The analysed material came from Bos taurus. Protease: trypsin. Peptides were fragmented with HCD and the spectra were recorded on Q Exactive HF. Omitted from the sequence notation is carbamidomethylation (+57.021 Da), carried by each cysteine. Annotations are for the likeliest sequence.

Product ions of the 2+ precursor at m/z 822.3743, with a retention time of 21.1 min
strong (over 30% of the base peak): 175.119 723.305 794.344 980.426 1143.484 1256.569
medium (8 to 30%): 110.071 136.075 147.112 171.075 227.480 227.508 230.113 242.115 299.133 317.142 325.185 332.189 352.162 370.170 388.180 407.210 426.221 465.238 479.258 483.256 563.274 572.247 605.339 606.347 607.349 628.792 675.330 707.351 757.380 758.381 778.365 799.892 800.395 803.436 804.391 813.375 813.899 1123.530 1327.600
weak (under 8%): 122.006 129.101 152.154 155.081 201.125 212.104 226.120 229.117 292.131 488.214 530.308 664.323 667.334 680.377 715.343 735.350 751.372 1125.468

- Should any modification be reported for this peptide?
  None.

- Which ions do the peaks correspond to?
  y1 +R at 175.119, y4 +GGH at 426.221, y5 +H at 563.274, y6 +C at 723.305, y7 +A at 794.344, y8 +W at 980.426, y9 +Y at 1143.484, y9²⁺ at 572.247, y10 +L at 1256.569, y10²⁺ at 628.792, y11 +A at 1327.600, b4 at 317.142, b5 +A at 388.180, b7 +LY at 664.323, b4-H2O at 299.133, b5-H2O at 370.170, b6-H2O at 483.256, prec-H2O²⁺ at 813.375, H immonium at 110.071, Y immonium at 136.075

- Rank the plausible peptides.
  AGSTALYWACHGGHR (99%)